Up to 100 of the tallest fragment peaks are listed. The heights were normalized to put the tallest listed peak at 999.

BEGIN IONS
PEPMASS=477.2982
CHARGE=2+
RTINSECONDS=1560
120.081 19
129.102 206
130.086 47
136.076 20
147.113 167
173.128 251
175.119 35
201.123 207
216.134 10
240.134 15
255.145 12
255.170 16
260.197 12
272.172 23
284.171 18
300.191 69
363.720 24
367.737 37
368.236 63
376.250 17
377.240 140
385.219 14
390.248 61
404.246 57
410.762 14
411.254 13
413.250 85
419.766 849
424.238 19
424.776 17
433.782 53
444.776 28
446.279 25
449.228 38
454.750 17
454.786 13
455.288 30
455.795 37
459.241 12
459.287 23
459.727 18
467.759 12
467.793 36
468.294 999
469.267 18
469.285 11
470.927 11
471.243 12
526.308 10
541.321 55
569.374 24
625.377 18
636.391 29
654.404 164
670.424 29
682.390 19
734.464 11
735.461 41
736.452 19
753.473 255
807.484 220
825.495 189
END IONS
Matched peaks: 147.11 = y1, 284.17 = y2, 385.22 = y3, 541.32 = y4, 654.40 = y5, 753.47 = y6, 377.24 = y6^2, 433.78 = y7^2, 201.12 = b2, 300.19 = b3, 569.37 = b5, 670.42 = b6, 807.48 = b7, 404.25 = b7^2, 129.10 = y1-H2O, 130.09 = y1-NH3, 636.39 = y5-H2O, 735.46 = y6-H2O, 736.45 = y6-NH3, 368.24 = y6-H2O^2, 424.78 = y7-H2O^2, 173.13 = a2, 468.29 = parent-H2O^2
Best candidate: SLVLRTHK (high)
Modified residues: none
Chemical formula: C42H76N14O11
Precursor mass error: +0.1 ppm
Matched intensity: 63%
Backbone bonds with an ion: 7 of 7
Order not fixed by the main ion series: none

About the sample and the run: Conditions of this sample: run type: standard. Fragmentation by HCD. Material: synthetic peptides.